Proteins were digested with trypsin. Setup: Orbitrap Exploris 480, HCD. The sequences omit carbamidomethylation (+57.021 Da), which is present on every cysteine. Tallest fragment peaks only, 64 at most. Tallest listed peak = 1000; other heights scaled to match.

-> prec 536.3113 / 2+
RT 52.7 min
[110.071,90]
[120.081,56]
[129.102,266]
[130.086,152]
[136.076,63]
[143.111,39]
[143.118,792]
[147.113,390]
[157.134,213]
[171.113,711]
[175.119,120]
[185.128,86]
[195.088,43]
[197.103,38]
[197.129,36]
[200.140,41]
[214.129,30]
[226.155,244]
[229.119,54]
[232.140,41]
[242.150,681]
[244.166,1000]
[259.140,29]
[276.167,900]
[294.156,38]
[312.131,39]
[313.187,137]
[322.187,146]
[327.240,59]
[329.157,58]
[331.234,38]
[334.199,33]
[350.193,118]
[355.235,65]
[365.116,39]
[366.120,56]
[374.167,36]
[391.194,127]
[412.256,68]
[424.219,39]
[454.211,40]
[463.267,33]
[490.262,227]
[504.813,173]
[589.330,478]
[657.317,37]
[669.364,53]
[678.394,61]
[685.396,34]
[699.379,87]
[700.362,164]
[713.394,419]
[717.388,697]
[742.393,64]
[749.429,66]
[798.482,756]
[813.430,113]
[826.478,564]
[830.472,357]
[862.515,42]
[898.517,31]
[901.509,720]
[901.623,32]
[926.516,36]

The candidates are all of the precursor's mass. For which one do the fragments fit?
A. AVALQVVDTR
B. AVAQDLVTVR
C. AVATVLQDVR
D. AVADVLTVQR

A
Matched b and y fragment ions: 11 for A, 5 for B, 5 for C and 5 for D.

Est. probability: 0.99
Assigned peaks: y1 (175.119); y2 (276.167); y3 (391.194); y4 (490.262); y5 (589.330); y6 (717.388); y7 (830.472); y8 (901.509); b2 (171.113); b3 (242.150); b4 (355.235); y2-NH3 (259.140); y3-NH3 (374.167); y6-H2O (699.379); y6-NH3 (700.362); y6-H2O++ (350.193); a2 (143.118); a4 (327.240); internal AL-CO (157.134); internal AL (185.128); internal ALQ (313.187); internal VALQ (412.256)
Looks chimeric with: RLPM(ox)LDAIK, charge 2, m/z 536.81; its peaks: y1 (147.113); y3 (331.234); b6 (742.393); b7 (813.430); b8 (926.516)